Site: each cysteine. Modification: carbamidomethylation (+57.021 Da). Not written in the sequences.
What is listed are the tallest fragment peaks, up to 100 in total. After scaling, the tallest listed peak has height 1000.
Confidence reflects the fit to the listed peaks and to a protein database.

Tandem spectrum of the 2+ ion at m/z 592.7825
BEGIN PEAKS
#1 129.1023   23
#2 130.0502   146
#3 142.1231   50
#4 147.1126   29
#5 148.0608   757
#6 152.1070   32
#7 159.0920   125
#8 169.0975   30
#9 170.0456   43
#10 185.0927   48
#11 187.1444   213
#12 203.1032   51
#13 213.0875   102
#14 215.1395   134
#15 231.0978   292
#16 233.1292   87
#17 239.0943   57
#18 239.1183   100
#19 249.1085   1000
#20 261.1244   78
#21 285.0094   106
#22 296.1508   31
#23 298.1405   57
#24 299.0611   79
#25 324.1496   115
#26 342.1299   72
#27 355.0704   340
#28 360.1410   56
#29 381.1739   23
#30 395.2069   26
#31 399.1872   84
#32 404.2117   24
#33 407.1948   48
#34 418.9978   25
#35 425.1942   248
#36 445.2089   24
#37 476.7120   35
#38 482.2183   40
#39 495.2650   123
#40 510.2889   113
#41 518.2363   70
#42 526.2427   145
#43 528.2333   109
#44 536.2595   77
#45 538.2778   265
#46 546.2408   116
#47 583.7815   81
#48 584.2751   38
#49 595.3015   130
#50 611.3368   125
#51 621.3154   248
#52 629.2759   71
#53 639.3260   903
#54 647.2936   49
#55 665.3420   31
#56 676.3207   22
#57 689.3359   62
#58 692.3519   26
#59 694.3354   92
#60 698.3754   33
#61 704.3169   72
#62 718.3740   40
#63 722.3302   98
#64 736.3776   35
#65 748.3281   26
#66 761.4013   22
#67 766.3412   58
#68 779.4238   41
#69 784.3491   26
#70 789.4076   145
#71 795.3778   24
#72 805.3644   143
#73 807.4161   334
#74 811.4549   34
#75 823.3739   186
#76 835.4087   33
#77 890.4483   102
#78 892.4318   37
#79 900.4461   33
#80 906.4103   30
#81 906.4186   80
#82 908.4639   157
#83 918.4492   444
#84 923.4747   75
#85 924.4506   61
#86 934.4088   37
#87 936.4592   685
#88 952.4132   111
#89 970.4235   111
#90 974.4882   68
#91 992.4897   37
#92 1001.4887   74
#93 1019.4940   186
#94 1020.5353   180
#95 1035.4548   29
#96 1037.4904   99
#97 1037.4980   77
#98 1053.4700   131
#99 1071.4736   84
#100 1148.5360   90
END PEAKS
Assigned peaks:
m/z 148.0608: y_1 +E
m/z 249.1085: y_2 +T
m/z 546.2408: y_5 +PAE
m/z 647.2936: y_6 +T
m/z 784.3491: y_7 +H
m/z 970.4235: y_8 +W
m/z 1071.4736: y_9 +T
m/z 215.1395: b_2 +LT
m/z 538.2778: b_4 +WH
m/z 639.3260: b_5 +T
m/z 736.3776: b_6 +P
m/z 807.4161: b_7 +A
m/z 404.2117: b_7^2+
m/z 936.4592: b_8 +E
m/z 1037.4980: b_9 +T
m/z 130.0502: y_1-H2O
m/z 231.0978: y_2-H2O
m/z 360.1410: y_3-H2O
m/z 528.2333: y_5-H2O
m/z 629.2759: y_6-H2O
m/z 766.3412: y_7-H2O
m/z 952.4132: y_8-H2O
m/z 476.7120: y_8-H2O^2+
m/z 1053.4700: y_9-H2O
m/z 621.3154: b_5-H2O
m/z 718.3740: b_6-H2O
m/z 789.4076: b_7-H2O
m/z 395.2069: b_7-H2O^2+
m/z 918.4492: b_8-H2O
m/z 1019.4940: b_9-H2O
m/z 187.1444: a_2
m/z 779.4238: a_7
m/z 908.4639: a_8
m/z 583.7815: precursor-H2O^2+
m/z 584.2751: precursor-NH3^2+
m/z 169.0975: internal PA
m/z 298.1405: internal PAE
m/z 399.1872: internal TPAE
m/z 425.1942: internal TWH
m/z 526.2427: internal TWHT
m/z 159.0920: immonium W
What it could be: {"LTWHTPAETE": 0.99}
Elemental formula: C53H77N13O18
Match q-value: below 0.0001
Source protein: Chromobox protein homolog 5-like (LOC113501551, A0A7E5WD08)
Protein positions: 182-191

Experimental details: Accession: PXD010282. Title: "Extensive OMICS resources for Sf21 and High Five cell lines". The study covers Spodoptera frugiperda and Trichoplusia ni. Recorded for this sample: strain: High Five; material: cells; extract: tryptic peptides, high pH reversed-phase prefractionated; method: MaxQuant Andromeda peak list, HCD FTMS. Protein digestion was performed with trypsin. Fragment peaks have been charge-reduced to 1+ wherever their charge could be determined.